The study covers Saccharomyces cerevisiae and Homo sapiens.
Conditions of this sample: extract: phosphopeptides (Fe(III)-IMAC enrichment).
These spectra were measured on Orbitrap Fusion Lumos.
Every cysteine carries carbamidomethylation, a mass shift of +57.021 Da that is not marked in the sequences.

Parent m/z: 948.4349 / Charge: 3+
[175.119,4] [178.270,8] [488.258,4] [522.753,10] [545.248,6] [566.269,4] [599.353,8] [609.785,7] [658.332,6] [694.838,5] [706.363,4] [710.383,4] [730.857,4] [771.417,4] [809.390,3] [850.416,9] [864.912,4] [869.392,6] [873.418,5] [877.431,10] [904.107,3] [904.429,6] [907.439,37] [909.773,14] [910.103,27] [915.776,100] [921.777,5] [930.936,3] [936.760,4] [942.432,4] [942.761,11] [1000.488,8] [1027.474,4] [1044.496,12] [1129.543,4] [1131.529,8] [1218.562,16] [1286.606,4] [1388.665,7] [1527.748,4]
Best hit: DRFGS(ph)LINDQGTAGLSSHGGSFAAQNR (99%)
PTMs: phosphorylation on S5 | Theoretical neutral mass: 2842.2784 Da | Residues whose order the peaks leave open: R2-I7, G11-A13, G14-L15, G20-S21, F22-A23, A24-N26
Identified fragments:
[175.119,4](y1) [178.270,8](n/a) [488.258,4](y4) [522.753,10](y10++) [545.248,6](b5-H3PO4) [566.269,4](y11++) [599.353,8](n/a) [609.785,7](y12++) [658.332,6](b6-H3PO4) [694.838,5](y14++) [706.363,4](y6) [710.383,4](n/a) [730.857,4](n/a) [771.417,4](b7-H3PO4) [809.390,3](y17++) [850.416,9](y8) [864.912,4](y18-NH3++) [869.392,6](b7) [873.418,5](y18++) [877.431,10](n/a) [904.107,3](n/a) [904.429,6](n/a) [907.439,37](y9) [909.773,14](n/a) [910.103,27](y26+++) [915.776,100](precursor-H3PO4+++) [921.777,5](n/a) [930.936,3](y19++) [936.760,4](n/a) [942.432,4](precursor-H2O+++) [942.761,11](precursor-NH3+++) [1000.488,8](b9-H3PO4) [1027.474,4](y10-NH3) [1044.496,12](y10) [1129.543,4](b23-H3PO4++) [1131.529,8](y11) [1218.562,16](y12) [1286.606,4](n/a) [1388.665,7](y14) [1527.748,4](b15-H3PO4)